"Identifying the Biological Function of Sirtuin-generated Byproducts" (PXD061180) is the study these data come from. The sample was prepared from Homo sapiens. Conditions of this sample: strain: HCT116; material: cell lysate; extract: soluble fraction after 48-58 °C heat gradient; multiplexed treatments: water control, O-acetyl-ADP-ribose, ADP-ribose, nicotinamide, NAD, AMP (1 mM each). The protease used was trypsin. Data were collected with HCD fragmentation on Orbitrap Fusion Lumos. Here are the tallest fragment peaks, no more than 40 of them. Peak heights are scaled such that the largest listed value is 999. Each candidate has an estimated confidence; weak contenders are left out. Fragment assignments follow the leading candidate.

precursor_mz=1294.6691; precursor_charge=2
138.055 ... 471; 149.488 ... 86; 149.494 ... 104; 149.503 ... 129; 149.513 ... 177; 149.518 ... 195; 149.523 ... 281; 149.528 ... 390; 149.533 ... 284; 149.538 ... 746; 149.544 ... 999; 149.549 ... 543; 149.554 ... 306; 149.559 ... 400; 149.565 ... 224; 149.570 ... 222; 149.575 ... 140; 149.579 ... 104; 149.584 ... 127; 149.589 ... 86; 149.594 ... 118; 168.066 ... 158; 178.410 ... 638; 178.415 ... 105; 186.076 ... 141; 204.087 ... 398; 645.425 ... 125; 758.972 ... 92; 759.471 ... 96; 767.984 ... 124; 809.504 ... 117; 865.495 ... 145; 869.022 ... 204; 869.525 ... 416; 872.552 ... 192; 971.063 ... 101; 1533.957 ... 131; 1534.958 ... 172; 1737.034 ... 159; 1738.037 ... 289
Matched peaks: 645.425 [b3], 872.552 [b5], 138.055 [HexNAc fragment], 168.066 [HexNAc-2H2O], 186.076 [HexNAc-H2O], 204.087 [HexNAc], 869.022 [Y1++], 1533.957 [Y0], 1737.034 [Y1], 869.525 [Y1++ 13C], 1534.958 [Y0 13C], 1738.037 [Y1 13C]
Sequences that fit: {"[TMTpro]-LLNINPN[Glycan:HexNAc2Hex4]K[TMTpro]": "90%"}
Modifications: a TMTpro tag on the N-terminus, an N-glycan of composition HexNAc2Hex4 on N7 and a TMTpro tag on K8 | Chemical formula: C97[13C]14H188N16[15N]4O48 | Calculated monoisotopic mass: 2587.3236 Da | Mass error: +0.0 ppm | Cleavages seen: 2 of 7 | Protein match: Lysosome-associated membrane glycoprotein 1 (LAMP1, P11279)